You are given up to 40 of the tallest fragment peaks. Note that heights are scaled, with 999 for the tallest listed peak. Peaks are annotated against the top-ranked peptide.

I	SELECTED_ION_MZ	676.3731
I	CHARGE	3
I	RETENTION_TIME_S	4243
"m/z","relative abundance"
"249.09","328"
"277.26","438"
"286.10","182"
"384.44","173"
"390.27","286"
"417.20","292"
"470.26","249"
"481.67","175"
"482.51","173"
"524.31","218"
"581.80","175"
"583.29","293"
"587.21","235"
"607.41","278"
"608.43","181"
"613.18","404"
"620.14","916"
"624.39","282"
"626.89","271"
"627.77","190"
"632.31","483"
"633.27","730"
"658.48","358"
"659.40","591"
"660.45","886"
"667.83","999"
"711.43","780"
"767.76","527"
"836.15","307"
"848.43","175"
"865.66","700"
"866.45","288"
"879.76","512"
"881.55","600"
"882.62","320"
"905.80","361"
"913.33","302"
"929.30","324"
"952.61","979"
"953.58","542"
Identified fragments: y4+ at 470.26, y5+ +L at 583.29, y8+ +GQL at 881.55, y9+ +A at 952.61, y11++ +PI at 581.80, y15++ at 767.76, y16++ +H at 836.15, y17++ +S at 879.76, y18++ +V at 929.30, b6+ at 607.41, b9+ +GSN at 865.66, b10++ +P at 481.67, y10-H2O++ at 524.31, b17++ or b9-NH3+ at 848.43, y8+ iso1 at 882.62, y9+ iso1 at 953.58
Ranked matches:
1) AVVSHIGSNPIAGQLLHEGK [firm]
Molecular formula: C89H147N27O27 | Monoisotopic mass: 2026.0960 Da | Precursor mass error: +0.7 ppm | Intensity explained: 39% | Cleavages seen: 11 of 19 | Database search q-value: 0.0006 | Measured neutral mass: 2026.097 Da

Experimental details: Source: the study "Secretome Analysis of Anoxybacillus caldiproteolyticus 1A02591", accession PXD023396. Sample from Thermaerobacillus caldiproteolyticus. Conditions of this sample: strain: 1A02591; material: culture supernatant (secretome); medium: casein medium (0.3% casein, 0.2% yeast extract, artificial seawater, pH 7.5); time: 12 h growth at 55°C; extract: TCA/acetone precipitated proteins, trypsin digest; genome: JAEILW000000000. The sample was digested using trypsin. Tandem mass spectra were obtained on LTQ Orbitrap Elite by means of CID fragmentation. Fragment masses are of low resolution, good to about 0.5 m/z.